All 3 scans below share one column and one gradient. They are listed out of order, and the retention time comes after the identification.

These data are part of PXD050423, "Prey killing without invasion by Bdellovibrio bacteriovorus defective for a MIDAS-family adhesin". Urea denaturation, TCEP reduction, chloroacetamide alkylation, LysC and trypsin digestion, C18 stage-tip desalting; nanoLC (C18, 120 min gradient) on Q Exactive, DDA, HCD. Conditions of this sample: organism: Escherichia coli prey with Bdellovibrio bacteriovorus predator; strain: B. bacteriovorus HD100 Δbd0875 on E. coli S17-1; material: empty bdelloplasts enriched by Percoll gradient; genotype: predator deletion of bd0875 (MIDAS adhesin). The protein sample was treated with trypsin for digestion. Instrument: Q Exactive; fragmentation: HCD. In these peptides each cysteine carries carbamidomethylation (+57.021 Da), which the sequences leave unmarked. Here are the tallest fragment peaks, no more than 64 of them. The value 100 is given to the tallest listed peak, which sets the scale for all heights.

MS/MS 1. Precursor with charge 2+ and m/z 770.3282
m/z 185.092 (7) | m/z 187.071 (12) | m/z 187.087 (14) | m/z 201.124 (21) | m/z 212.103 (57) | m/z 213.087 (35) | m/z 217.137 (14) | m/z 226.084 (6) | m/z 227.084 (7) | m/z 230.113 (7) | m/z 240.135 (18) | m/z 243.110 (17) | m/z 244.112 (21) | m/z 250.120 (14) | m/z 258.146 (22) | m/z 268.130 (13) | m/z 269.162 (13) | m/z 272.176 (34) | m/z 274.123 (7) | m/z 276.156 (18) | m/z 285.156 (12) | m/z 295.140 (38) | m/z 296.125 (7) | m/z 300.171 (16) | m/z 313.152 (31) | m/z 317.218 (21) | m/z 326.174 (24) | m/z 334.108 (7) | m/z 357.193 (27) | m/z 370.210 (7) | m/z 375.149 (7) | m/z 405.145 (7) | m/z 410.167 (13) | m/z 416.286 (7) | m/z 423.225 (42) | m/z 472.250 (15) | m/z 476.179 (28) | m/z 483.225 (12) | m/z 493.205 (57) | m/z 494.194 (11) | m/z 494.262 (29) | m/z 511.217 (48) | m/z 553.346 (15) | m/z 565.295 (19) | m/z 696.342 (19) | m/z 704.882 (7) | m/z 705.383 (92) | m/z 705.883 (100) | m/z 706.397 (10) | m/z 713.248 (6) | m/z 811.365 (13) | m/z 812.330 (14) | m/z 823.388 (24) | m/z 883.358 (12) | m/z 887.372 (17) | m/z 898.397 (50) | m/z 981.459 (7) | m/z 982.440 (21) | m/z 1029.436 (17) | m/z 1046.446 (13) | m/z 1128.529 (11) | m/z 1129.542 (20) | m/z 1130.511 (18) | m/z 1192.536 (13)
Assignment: [-17.0265]-QSPNTMSDMAAFEK - 0.99
Explained peaks:
* 276.16 = y2+
* 423.23 = y3+
* 494.26 = y4+
* 565.30 = y5+
* 696.34 = y6+
* 811.37 = y7+
* 898.40 = y8+
* 1029.44 = y9+
* 296.13 = b3+
* 410.17 = b4+
* 511.22 = b5+
* 258.15 = y2-H2O+
* 493.21 = b5-H2O+
* 494.19 = b5-NH3+
* 268.13 = a3+
* 274.12 = internal MAA
* 295.14 = internal PNT-H2O
* 313.15 = internal PNT
* 334.11 = internal MSD
* 405.15 = internal SDMA
Retention time: 59.1 min

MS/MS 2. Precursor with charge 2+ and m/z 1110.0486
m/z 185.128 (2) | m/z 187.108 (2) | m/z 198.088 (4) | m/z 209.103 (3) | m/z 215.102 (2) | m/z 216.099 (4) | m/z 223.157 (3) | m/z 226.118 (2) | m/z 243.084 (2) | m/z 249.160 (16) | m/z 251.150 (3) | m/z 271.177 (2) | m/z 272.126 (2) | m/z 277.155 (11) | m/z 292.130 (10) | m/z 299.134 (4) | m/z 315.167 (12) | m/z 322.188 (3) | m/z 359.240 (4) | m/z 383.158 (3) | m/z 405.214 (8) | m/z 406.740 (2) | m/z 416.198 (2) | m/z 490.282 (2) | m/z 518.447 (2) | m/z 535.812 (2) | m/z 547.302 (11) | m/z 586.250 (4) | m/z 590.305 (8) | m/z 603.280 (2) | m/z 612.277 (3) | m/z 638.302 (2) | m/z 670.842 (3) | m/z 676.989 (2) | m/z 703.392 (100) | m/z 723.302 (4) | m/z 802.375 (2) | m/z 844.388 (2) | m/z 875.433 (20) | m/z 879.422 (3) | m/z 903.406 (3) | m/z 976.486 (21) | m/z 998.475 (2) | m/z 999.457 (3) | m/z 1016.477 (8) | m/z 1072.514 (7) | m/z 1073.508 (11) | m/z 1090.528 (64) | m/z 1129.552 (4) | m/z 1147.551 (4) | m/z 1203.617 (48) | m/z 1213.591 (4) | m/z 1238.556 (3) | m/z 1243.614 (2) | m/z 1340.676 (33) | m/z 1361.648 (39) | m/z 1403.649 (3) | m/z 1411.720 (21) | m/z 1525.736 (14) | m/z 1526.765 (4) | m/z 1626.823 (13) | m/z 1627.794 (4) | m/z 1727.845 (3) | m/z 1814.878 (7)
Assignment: IYQSTTNAHINTGDGVGMAIR - 0.99
Explained peaks:
* 359.24 = y3+
* 490.28 = y4+
* 547.30 = y5+
* 703.39 = y7+
* 875.43 = y9+
* 976.49 = y10+
* 1090.53 = y11+
* 1203.62 = y12+
* 1340.68 = y13+
* 670.84 = y13++
* 1411.72 = y14+
* 1525.74 = y15+
* 1626.82 = y16+
* 1727.85 = y17+
* 1814.88 = y18+
* 277.16 = b2+
* 405.21 = b3+
* 879.42 = b8+
* 1016.48 = b9+
* 1129.55 = b10+
* 1243.61 = b11+
* 271.18 = y2-NH3+
* 1072.51 = y11-H2O+
* 1073.51 = y11-NH3+
* 998.48 = b9-H2O+
* 999.46 = b9-NH3+
* 249.16 = a2+
* 185.13 = internal AI
* 198.09 = internal QS-H2O
* 209.10 = internal AH
* 216.10 = internal QS
* 223.16 = internal HI-CO
* 251.15 = internal HI
* 272.13 = internal DGV
* 292.13 = internal YQ
* 322.19 = internal AHI
Retention time: 23.2 min

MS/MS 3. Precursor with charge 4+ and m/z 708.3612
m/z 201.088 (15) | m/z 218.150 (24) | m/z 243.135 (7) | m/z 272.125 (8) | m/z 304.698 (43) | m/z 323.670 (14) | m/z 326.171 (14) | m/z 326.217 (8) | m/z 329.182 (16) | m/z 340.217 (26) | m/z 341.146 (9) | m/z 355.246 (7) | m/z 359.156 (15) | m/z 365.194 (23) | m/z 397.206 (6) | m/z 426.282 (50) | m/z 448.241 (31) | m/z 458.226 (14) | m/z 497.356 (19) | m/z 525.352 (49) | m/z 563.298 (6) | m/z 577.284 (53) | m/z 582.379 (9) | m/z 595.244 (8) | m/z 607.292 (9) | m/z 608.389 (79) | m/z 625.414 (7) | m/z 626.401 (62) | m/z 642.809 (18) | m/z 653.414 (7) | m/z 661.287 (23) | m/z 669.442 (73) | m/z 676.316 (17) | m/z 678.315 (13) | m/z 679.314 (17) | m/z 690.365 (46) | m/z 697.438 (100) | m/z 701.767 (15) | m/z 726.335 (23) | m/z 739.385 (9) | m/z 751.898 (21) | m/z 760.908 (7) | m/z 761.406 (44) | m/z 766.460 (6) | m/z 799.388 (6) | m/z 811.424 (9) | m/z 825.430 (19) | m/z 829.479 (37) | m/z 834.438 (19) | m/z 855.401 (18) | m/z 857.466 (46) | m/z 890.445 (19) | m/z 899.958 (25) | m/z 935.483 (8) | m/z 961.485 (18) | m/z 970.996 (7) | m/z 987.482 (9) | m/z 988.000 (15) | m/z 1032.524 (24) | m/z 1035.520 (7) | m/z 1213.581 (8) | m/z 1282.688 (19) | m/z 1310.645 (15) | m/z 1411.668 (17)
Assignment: RVVAVTACPTGVAHTFMAAEAIETEAK - 0.99
Explained peaks:
* 218.15 = y2+
* 448.24 = y4+
* 577.28 = y5+
* 690.37 = y6+
* 761.41 = y7+
* 890.45 = y8+
* 961.49 = y9+
* 1032.52 = y10+
* 1310.65 = y12+
* 1411.67 = y13+
* 987.48 = y19++
* 355.25 = b3+
* 426.28 = b4+
* 525.35 = b5+
* 626.40 = b6+
* 697.44 = b7+
* 857.47 = b8+
* 1282.69 = b13+
* 760.91 = b15++
* 834.44 = b16++
* 899.96 = b17++
* 935.48 = b18++
* 971.00 = b19++
* 1035.52 = b20++
* 329.18 = y3-H2O+
* 608.39 = b6-H2O+
* 304.70 = b6-H2O++
* 340.22 = b7-H2O++
* 751.90 = b15-H2O++
* 825.43 = b16-H2O++
* 497.36 = a5+
* 669.44 = a7+
* 201.09 = internal AE
* 243.14 = internal IE
* 272.13 = internal AAE
* 365.19 = internal GVAH
* 563.30 = internal PTGVAH
Retention time: 57.4 min